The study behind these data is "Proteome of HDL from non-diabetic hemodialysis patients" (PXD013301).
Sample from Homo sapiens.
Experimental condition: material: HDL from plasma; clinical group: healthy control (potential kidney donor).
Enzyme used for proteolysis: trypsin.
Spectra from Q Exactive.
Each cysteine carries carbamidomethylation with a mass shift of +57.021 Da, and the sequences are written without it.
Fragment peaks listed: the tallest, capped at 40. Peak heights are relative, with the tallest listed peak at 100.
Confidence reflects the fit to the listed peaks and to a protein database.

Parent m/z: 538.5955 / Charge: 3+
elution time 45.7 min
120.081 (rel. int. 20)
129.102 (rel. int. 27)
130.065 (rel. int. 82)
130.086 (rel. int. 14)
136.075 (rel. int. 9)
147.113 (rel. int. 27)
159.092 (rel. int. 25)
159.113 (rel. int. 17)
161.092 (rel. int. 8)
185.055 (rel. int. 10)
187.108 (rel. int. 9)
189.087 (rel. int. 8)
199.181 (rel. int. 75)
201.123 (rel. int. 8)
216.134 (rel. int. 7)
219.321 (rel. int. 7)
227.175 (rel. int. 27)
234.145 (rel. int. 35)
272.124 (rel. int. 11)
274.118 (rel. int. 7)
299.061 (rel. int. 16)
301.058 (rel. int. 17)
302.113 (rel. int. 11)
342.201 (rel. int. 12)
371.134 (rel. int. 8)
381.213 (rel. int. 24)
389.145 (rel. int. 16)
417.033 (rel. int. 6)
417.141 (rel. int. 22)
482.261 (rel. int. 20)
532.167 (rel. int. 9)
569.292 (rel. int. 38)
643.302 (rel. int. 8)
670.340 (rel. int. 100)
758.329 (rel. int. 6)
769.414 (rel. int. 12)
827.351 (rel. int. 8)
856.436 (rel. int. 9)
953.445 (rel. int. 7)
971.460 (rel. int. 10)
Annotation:
120.081 immonium F
129.102 y1-H2O
130.086 y1-NH3
147.113 y1
159.092 immonium W
159.113 internal-SV-CO
161.092 internal-TS-CO
187.108 internal-SV
189.087 internal-TS
199.181 a2
201.123 internal-VT
216.134 y2-H2O
227.175 b2
234.145 y2
274.118 internal-N[+0.9840]W-CO
302.113 internal-N[+0.9840]W
342.201 b3
371.134 internal-WDS-H2O
381.213 y3
389.145 internal-WDS
417.141 internal-DN[+0.9840]W
482.261 y4
532.167 internal-DN[+0.9840]WD
569.292 y5
643.302 b5
670.340 y6
758.329 b6
769.414 y7
827.351 b7-H2O
856.436 y8
953.445 y9-H2O
971.460 y9
Hits:
1. LLDN[+0.9840]WDSVTSTFSK, 0.95
Modified residues: deamidation on N4; Theoretical neutral mass: 1612.7621 Da; Error: +1.6 ppm; Intensity explained: 80%; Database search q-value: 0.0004; From protein: Apolipoprotein A-I (APOA1, P02647); Organism: Homo sapiens; Measured neutral mass: 1612.765 Da; Order taken from the database: N4-W5